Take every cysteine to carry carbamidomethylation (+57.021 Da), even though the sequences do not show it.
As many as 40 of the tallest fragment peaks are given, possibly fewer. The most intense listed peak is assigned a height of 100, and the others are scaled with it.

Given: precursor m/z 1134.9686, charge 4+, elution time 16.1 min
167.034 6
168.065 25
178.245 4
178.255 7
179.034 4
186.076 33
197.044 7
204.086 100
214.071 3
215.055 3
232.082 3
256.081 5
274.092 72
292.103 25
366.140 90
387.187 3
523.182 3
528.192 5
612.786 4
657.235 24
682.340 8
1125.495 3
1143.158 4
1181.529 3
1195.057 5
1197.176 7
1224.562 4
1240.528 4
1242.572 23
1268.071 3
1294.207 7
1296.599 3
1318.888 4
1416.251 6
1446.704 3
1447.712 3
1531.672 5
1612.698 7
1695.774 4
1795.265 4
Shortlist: unidentified

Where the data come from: Derived from Homo sapiens. Conditions of this sample: material: blood plasma IgG; clinical group: healthy control. The proteins had been digested by trypsin. These are HCD spectra acquired on Orbitrap Fusion Lumos.